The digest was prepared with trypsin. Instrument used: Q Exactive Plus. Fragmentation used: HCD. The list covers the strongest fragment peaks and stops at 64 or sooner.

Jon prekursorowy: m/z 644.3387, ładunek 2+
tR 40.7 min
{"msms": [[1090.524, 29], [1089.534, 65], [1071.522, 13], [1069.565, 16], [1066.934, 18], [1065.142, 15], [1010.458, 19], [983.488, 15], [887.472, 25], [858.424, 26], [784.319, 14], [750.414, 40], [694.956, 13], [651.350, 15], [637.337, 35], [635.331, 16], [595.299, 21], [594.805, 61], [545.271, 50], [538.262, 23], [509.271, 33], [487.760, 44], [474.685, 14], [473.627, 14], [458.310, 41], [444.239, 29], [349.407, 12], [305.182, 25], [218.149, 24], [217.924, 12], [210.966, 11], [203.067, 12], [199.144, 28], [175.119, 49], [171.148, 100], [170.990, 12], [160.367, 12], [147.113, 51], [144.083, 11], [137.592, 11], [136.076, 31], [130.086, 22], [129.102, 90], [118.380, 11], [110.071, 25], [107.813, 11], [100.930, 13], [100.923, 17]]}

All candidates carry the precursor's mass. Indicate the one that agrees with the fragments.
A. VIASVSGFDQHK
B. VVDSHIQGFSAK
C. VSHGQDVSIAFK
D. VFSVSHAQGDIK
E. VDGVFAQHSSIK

B; VVDSHIQGFSAK. The b and y ions that match come to 3 for A, 16 for B, 2 for C, 2 for D and 2 for E.

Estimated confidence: almost certain, 99%
Fragment matches: 147.11 = y1 +K, 218.15 = y2 +A, 305.18 = y3 +S, 509.27 = y5 +GF, 637.34 = y6 +Q, 750.41 = y7 +I, 887.47 = y8 +H, 444.24 = y8^2, 487.76 = y9^2 +S, 1089.53 = y10 +D, 545.27 = y10^2, 594.81 = y11^2 +V, 199.14 = b2 +VV, 538.26 = b5 +DSH, 651.35 = b6 +I, 983.49 = b9 +QGF, 129.10 = y1-H2O, 130.09 = y1-NH3, 1071.52 = y10-H2O, 171.15 = a2, 635.33 = precursor-H2O^2, 203.07 = int(DS), 110.07 = imm. H